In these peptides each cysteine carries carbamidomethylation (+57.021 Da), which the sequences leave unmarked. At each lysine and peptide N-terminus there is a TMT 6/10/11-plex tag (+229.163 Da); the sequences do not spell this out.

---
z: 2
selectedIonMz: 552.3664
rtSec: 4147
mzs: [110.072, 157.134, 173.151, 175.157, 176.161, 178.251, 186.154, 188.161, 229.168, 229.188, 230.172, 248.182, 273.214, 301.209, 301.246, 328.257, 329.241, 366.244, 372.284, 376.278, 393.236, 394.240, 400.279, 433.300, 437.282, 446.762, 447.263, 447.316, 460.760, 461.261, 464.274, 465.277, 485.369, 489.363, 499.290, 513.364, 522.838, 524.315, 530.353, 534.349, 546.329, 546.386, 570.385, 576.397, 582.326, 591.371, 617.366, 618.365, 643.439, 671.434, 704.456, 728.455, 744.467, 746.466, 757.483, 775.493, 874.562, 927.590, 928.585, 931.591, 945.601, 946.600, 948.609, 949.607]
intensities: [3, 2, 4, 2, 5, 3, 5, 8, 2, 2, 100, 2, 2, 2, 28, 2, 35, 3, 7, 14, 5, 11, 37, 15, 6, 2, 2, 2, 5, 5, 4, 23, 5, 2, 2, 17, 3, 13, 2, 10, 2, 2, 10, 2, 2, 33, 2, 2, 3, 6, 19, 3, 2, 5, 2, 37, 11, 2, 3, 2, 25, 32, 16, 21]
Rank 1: VALGTGK - very high
Modifications: only the fixed ones | Calculated monoisotopic mass: 1102.7116 Da | Bond coverage: 6 of 6 | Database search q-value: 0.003 | Species: Desulfitobacterium hafniense
Annotation: {"230.172": "cleaved tag", "775.493": "y6", "400.279": "b2", "329.241": "b1", "591.371": "y4", "301.246": "a1", "704.456": "y5", "513.364": "b3", "433.300": "y2", "376.278": "y1", "570.385": "b4", "534.349": "y3", "372.284": "a2", "671.434": "b5", "485.369": "a3", "643.439": "a5", "728.455": "b6", "757.483": "y6-H2O"}

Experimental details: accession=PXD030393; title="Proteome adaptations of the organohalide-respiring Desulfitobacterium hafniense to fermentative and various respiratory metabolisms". Organism: Desulfitobacterium hafniense DCB-2. Sample conditions: strain: DCB-2; material: cells; extract: OFF-Gel peptide fraction; fraction: 12. Protease for the digest: trypsin. The spectra come from Orbitrap Fusion Lumos, and fragmentation was by HCD.